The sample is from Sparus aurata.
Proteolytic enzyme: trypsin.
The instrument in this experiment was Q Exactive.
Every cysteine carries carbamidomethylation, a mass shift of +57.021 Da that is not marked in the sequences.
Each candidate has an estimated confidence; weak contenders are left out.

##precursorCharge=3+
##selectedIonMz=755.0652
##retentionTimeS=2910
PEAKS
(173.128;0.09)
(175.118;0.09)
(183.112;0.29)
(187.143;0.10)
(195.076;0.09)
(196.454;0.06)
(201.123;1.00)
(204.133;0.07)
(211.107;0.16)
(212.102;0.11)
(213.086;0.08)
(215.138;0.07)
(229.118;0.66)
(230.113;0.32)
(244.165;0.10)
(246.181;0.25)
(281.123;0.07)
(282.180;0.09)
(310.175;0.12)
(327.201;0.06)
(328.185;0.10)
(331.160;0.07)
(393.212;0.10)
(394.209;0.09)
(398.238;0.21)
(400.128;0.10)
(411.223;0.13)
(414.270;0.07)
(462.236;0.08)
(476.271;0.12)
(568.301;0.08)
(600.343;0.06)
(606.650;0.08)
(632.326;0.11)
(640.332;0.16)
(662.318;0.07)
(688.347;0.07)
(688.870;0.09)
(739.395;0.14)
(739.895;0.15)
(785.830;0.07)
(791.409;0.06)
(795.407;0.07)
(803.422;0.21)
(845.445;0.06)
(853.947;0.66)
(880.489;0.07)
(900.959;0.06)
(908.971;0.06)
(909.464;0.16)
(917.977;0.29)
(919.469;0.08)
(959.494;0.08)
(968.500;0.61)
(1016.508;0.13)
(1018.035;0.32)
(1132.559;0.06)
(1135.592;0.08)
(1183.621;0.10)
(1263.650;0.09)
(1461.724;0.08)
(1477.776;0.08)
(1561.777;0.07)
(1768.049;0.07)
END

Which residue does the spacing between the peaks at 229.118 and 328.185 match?
The residue matching the gap of 99.067 is valine (V), residue mass 99.068.

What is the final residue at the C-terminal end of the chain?
Lysine [K].

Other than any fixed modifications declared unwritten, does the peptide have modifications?
None to report.

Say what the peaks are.
187.143 is internal TL-CO; 201.123 is a2; 211.107 is b2-H2O; 212.102 is internal TQ-H2O; 215.138 is internal TL; 229.118 is b2; 230.113 is internal TQ; 246.181 is y2; 310.175 is b3-H2O; 328.185 is b3; 331.160 is internal TQT; 411.223 is b4-H2O; 476.271 is y4; 568.301 is y10^2+; 632.326 is y11^2+; 640.332 is b6-H2O; 688.870 is y12^2+; 739.395 is y13^2+; 739.895 is y13^2+ iso1; 791.409 is y7; 803.422 is y14^2+; 853.947 is y15^2+; 908.971 is y16-H2O^2+; 909.464 is y16-NH3^2+; 917.977 is y16^2+; 959.494 is y17-H2O^2+; 968.500 is y17^2+; 1018.035 is y18^2+; 1135.592 is y10; 1263.650 is y11; 1477.776 is y13

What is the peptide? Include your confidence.
EVVTQTQTLQTSRSEVTEVK
ID confidence: almost certain